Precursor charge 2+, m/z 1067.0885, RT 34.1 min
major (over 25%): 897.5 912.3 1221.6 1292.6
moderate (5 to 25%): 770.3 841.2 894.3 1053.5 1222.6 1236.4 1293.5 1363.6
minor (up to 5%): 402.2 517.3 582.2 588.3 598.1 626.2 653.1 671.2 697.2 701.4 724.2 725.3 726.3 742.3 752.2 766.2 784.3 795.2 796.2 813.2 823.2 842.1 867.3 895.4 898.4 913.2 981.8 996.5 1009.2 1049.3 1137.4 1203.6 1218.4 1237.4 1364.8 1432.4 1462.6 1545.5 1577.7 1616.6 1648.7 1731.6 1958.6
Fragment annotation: {"402.2": "y4", "588.3": "y6 +AD", "701.4": "y7 +I", "897.5": "y9 +PV", "996.5": "y10 +V", "1053.5": "y11 +G", "1221.6": "y13 +PA", "1292.6": "y14 +A", "1363.6": "y15 +A", "1462.6": "y16 +V", "1577.7": "y17 +D", "671.2": "b7", "770.3": "b8 +V", "841.2": "b9 +A", "912.3": "b10 +A", "1137.4": "b13 +PAG", "1236.4": "b14 +V", "1432.4": "b16 +PV", "1545.5": "b17 +I", "653.1": "b7-H2O", "752.2": "b8-H2O", "823.2": "b9-H2O", "894.3": "b10-H2O", "742.3": "a8", "813.2": "a9", "842.1": "b9 13C", "898.4": "y9 13C", "913.2": "b10 13C", "1222.6": "y13 13C", "1237.4": "b14 13C", "1293.5": "y14 13C", "1364.8": "y15 13C"}
Proposed sequence: AVSQVADVAAPAGVPVIADGGIR
Match probability: 99%
Modified residues: none; Elemental formula: C93H157N27O30; Intensity explained: 89%; Bond coverage: 11 of 22; Protein's organism: Halobacterium salinarum; Neutral mass: 2132.162 Da; Termini: one end was not made by the enzyme; Residues whose order the peaks leave open: A1-A6, P11-A12, P15-V16, A18-D19, G20-R23

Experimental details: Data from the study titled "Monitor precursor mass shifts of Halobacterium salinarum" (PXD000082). The study's record names Halobacterium salinarum and Homo sapiens. The study monitors systematic precursor mass shifts in high-resolution LC-MS/MS proteomics data, using tryptic digests of Halobacterium salinarum NRC-1 lysates, including a gas vesicle-depleted lysate, and human lung adenocarcinoma cell line lysates. This run is a gas vesicle-depleted lysate of H. salinarum NRC-1. Proteolysis: trypsin. Instrument: LTQ Orbitrap, CID. Low-resolution MS/MS; allow 0.5 m/z on fragment masses.